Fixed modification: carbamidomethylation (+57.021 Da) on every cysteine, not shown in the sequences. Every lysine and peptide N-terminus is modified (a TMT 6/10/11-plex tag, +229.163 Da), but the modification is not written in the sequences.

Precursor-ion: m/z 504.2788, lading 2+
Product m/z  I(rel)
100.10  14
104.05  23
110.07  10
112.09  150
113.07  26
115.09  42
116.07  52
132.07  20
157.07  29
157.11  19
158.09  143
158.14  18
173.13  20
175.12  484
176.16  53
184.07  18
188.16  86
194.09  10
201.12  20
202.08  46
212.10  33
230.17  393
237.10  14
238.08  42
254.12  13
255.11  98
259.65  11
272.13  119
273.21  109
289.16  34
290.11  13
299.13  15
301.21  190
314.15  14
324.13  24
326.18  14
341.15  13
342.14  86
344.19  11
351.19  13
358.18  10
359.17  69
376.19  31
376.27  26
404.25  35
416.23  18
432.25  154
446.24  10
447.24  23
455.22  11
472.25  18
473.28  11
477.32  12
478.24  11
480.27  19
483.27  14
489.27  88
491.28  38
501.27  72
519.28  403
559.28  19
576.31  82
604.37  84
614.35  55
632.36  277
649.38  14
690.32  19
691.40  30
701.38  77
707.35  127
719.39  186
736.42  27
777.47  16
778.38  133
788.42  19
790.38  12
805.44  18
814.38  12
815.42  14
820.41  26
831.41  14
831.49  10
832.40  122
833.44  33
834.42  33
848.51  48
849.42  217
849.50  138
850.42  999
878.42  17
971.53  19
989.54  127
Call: AMSLSNR
Estimated probability: 99%
Modified residues: only the fixed ones
Calculated mass: 1006.5433 Da
Peaks accounted for: 104.05 -> imm(M), 112.09 -> imm(R-NH3), 157.11 -> y1-H2O, 158.09 -> y1-NH3, 173.13 -> internal-SL-CO, 175.12 -> y1, 184.07 -> internal-SN-H2O, 201.12 -> internal-SL, 202.08 -> internal-SN, 230.17 -> cleaved tag, 272.13 -> y2-NH3, 273.21 -> a1, 289.16 -> y2, 301.21 -> b1, 358.18 -> y3-H2O, 359.17 -> y3-NH3, 376.19 -> y3, 404.25 -> a2, 432.25 -> b2, 472.25 -> y4-NH3, 489.27 -> y4, 491.28 -> a3, 501.27 -> b3-H2O, 519.28 -> b3, 559.28 -> y5-NH3, 576.31 -> y5, 604.37 -> a4, 614.35 -> b4-H2O, 632.36 -> b4, 690.32 -> y6-NH3, 691.40 -> a5, 701.38 -> b5-H2O, 707.35 -> y6, 719.39 -> b5, 805.44 -> a6, 815.42 -> b6-H2O, 833.44 -> b6

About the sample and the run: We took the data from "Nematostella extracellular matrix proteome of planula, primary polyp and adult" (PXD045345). The sample under study is from Nematostella vectensis. Experimental condition: material: decellularized mesoglea (extracellular matrix). Digestion was done with trypsin. Recorded on Q Exactive.